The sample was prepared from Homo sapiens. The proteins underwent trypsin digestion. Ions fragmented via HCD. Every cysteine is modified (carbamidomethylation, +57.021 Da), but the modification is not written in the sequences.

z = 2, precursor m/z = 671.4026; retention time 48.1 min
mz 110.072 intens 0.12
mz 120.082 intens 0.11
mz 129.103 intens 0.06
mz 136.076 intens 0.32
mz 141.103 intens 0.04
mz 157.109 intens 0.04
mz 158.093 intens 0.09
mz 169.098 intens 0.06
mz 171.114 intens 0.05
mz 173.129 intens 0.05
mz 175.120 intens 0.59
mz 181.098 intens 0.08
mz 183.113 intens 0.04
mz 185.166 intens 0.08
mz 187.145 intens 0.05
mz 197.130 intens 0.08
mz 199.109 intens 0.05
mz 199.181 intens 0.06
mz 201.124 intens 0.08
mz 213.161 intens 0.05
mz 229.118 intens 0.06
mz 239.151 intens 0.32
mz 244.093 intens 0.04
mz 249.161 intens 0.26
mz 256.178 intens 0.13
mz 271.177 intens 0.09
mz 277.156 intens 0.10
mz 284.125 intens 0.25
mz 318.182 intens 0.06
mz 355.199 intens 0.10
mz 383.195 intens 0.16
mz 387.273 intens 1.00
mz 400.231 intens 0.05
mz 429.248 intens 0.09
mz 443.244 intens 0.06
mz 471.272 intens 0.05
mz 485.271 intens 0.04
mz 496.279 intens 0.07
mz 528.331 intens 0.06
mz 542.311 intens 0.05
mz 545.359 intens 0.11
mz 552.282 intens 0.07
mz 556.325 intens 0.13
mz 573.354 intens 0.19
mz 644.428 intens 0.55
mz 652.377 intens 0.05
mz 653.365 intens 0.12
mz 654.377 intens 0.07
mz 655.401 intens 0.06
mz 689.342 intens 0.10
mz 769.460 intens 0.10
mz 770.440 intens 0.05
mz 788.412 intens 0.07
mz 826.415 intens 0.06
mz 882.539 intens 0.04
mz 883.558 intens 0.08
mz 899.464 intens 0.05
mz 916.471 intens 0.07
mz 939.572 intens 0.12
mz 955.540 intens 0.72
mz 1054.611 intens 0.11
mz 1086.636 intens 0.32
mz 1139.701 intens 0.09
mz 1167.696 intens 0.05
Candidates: {"VRFGLVPADVLR": 0.90}
PTMs: none | Formula: C62H104N18O15 | Theoretical neutral mass: 1340.7929 Da | Mass error: -1.6 ppm | Explained intensity: 66% | Backbone bonds with an ion: 7 of 11 | Protein: Kelch-like protein 34 (KLHL34, Q8N239) | Taxon: Homo sapiens | Observed mass: 1340.791 Da | Residues the ladder does not order: V1-R2, V6-D9
What each peak is: [(175.120, "y1"), (387.273, "y3"), (769.460, "y7"), (882.539, "y8"), (939.572, "y9"), (1086.636, "y10"), (256.178, "b2"), (573.354, "b5"), (955.540, "b9"), (1054.611, "b10"), (1167.696, "b11"), (157.109, "y1-H2O"), (158.093, "y1-NH3"), (271.177, "y2-NH3"), (485.271, "y4-NH3"), (652.377, "y6-H2O"), (653.365, "y6-NH3"), (239.151, "b2-NH3"), (443.244, "b4-NH3"), (556.325, "b5-NH3"), (655.401, "b6-NH3"), (545.359, "a5"), (1139.701, "a11"), (141.103, "int PA-CO"), (169.098, "int PA"), (171.114, "int GL"), (185.166, "int LV-CO"), (197.130, "int VP"), (213.161, "int LV"), (284.125, "int PAD"), (318.182, "int FGL"), (383.195, "int VPAD"), (496.279, "int PADVL"), (120.082, "imm F")]